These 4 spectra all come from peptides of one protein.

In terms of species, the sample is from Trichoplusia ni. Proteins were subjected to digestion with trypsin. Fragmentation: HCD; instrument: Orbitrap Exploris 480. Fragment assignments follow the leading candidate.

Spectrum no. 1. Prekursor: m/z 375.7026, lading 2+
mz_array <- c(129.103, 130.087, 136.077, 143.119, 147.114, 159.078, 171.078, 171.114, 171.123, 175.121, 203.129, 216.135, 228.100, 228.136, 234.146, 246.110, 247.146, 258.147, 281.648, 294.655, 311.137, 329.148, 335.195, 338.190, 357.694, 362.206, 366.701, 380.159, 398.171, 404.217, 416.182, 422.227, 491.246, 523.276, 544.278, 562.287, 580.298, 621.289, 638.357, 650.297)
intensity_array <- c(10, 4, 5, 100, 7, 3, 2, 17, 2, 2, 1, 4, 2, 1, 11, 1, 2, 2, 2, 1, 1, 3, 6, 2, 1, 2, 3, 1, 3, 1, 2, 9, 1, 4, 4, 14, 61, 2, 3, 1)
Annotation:
147.114: y(1) +K
234.146: y(2) +S
335.195: y(3) +T
422.227: y(4) +S
523.276: y(5) +T
580.298: y(6) +G
171.114: b(2) +GL
228.136: b(3) +G
129.103: y(1)-H2O
130.087: y(1)-NH3
216.135: y(2)-H2O
404.217: y(4)-H2O
562.287: y(6)-H2O
281.648: y(6)-H2O^2+
338.190: y(7)-H2O^2+
143.119: a(2)
366.701: parent-H2O^2+
159.078: int GT
228.100: int GTS-H2O
246.110: int GTS
Candidate: GLGTSTSK
Assignment confidence: 99%

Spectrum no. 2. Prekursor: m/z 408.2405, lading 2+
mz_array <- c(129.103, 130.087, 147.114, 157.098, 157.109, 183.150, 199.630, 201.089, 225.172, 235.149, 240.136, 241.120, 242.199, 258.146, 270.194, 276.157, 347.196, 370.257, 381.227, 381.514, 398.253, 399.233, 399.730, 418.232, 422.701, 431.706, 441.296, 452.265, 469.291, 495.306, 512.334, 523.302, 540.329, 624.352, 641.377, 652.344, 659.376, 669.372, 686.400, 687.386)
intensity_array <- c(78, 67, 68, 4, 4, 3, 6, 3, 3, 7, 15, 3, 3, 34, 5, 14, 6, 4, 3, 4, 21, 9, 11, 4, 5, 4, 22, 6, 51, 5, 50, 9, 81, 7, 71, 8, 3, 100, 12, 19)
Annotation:
147.114: y(1) +K
276.157: y(2) +E
347.196: y(3) +A
418.232: y(4) +A
659.376: y(6) +IQ
270.194: b(2) +RI
398.253: b(3) +Q
469.291: b(4) +A
235.149: b(4)^2+
540.329: b(5) +A
669.372: b(6) +E
129.103: y(1)-H2O
130.087: y(1)-NH3
258.146: y(2)-H2O
381.227: b(3)-NH3
452.265: b(4)-NH3
523.302: b(5)-NH3
652.344: b(6)-NH3
242.199: a(2)
370.257: a(3)
441.296: a(4)
512.334: a(5)
641.377: a(6)
399.233: parent-H2O^2+
399.730: parent-NH3^2+
201.089: int AE
Candidate: RIQAAEK
Assignment confidence: 99%

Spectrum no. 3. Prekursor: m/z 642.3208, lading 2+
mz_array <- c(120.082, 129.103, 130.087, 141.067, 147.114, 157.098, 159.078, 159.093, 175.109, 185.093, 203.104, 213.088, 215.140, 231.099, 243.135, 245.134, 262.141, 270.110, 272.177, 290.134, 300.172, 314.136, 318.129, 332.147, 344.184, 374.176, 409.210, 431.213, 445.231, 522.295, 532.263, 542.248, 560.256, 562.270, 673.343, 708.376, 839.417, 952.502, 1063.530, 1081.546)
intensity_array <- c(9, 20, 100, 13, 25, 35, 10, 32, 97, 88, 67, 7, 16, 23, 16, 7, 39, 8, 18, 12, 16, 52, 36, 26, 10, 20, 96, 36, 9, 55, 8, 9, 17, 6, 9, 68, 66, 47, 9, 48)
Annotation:
147.114: y(1) +K
262.141: y(2) +D
409.210: y(3) +F
522.295: y(4) +I
708.376: y(5) +W
839.417: y(6) +M
952.502: y(7) +L
1081.546: y(8) +E
203.104: b(2) +TT
332.147: b(3) +E
445.231: b(4) +L
129.103: y(1)-H2O
130.087: y(1)-NH3
1063.530: y(8)-H2O
185.093: b(2)-H2O
314.136: b(3)-H2O
175.109: a(2)
213.088: int TE-H2O
215.140: int EL-CO
231.099: int TE
243.135: int EL
245.134: int LM
272.177: int WI-CO
290.134: int MW-CO
300.172: int WI
318.129: int MW
344.184: int TEL
374.176: int ELM
431.213: int LMW
560.256: int ELMW
562.270: int WIFD
120.082: imm. F
159.093: imm. W
Candidate: TTELMWIFDK
Assignment confidence: 99%

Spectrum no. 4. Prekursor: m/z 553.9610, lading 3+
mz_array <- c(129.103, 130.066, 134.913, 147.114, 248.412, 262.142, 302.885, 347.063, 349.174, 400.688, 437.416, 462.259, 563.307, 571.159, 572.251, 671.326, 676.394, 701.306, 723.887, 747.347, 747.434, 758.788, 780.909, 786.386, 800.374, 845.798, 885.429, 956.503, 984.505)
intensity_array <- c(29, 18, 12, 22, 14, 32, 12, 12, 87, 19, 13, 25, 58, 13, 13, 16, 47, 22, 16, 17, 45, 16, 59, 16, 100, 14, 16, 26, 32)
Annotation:
147.114: y(1) +K
262.142: y(2) +D
349.174: y(3) +S
462.259: y(4) +L
563.307: y(5) +T
676.394: y(6) +L
747.434: y(7) +A
723.887: y(12)^2+
780.909: y(13)^2+ +N
671.326: b(5)
800.374: b(6) +E
400.688: b(6)^2+
984.505: b(8) +LA
129.103: y(1)-H2O
956.503: a(8)
Candidate: VNDRWELALTLSDK
Assignment confidence: 99%

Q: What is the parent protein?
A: DNA topoisomerase 2 (LOC113498195, A0A7E5W079).